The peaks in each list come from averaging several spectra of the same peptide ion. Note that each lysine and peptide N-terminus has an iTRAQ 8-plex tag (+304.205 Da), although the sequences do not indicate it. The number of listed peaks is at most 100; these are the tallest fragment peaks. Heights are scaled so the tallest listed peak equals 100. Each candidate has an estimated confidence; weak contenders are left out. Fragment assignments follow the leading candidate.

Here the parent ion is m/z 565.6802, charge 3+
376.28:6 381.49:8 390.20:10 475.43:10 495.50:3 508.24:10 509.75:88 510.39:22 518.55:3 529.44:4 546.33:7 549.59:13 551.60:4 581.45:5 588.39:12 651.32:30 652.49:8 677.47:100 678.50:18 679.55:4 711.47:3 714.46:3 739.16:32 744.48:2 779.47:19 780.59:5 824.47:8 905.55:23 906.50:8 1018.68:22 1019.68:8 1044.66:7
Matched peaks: 376.28 is b1 | 390.20 is y4^2 | 475.43 is b2 | 549.59 is b8-H2O^2 | 588.39 is b3 | 651.32 is y3 | 652.49 is y3+i | 779.47 is y4 | 780.59 is y4+i | 1044.66 is b7
Proposed peptide: AVLTNIQAEK, 0.99
Modified residues: only the fixed ones; Molecular formula: C61[13C]14H131N19[15N]2O22; Bonds covered: 5 of 9; Protein: Adenylate kinase 4 (ADK1, O82514); Protein positions: 223-232; Order taken from the database: T4-I6, A8-K10

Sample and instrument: The sample comes from Arabidopsis thaliana. Fragmented by CID. Low-resolution MS/MS; allow 0.5 m/z on fragment masses.